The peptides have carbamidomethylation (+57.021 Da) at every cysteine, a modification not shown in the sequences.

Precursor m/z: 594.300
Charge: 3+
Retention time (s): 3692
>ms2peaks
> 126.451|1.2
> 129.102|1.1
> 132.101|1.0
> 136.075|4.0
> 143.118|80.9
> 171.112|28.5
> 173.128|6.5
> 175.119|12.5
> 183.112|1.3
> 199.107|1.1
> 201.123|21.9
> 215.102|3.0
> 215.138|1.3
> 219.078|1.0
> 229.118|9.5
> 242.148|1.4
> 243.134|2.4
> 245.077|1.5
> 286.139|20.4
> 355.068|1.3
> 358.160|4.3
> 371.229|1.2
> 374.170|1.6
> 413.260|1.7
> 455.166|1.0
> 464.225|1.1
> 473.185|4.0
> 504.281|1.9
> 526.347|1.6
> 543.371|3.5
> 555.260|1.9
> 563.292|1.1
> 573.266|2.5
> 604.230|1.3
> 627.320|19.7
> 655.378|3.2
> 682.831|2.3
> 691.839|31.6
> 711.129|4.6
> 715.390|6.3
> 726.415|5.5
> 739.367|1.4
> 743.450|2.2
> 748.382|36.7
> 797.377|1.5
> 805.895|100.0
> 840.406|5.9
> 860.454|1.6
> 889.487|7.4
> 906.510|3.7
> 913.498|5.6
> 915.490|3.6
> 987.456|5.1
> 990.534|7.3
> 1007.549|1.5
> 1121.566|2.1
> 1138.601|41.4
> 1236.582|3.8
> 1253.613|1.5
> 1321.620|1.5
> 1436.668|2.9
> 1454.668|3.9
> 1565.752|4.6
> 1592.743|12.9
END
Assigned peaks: {"805.895": "y13++", "143.118": "a2", "1138.601": "y9", "748.382": "y12++", "691.839": "y11++", "171.112": "b2", "201.123": "internal-DL-CO", "286.139": "b3", "627.320": "y10++", "175.119": "y1", "229.118": "internal-DL", "889.487": "y7-NH3", "990.534": "y8-NH3", "358.160": "internal-DLE", "136.075": "immonium Y", "473.185": "internal-DLED", "906.510": "y7", "543.371": "y4", "215.102": "internal-VD", "243.134": "internal-LE", "682.831": "y11-H2O++", "743.450": "y6", "1121.566": "y9-NH3", "504.281": "y8++", "413.260": "y3-NH3", "526.347": "y4-NH3", "245.077": "internal-ED", "797.377": "y13-NH3++", "215.138": "internal-LE-CO"}
Ranking: {"AVDLEDMTYAEIVRR": "99%"}
Share of listed intensity explained: 82%
Bond coverage: 10 of 14
From protein: Fatty acid synthase subunit beta (SMACR_00840, A0A8S8ZKQ6)
Protein's organism: Sordaria macrospora
Measured neutral mass: 1779.878 Da
Residues whose order the peaks leave open: A1-V2, A10-E11, I12-R14

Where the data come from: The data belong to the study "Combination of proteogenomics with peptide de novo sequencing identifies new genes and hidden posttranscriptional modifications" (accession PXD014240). Species of origin: Sordaria macrospora. Conditions of this sample: strain: R19027 (wild type); genotype: wild type; genome: PRJNA391581; material: mycelium; time: 7 days; medium: BMM liquid medium; method: trypsin digestion, pH 8. Enzymatic digestion was performed using trypsin.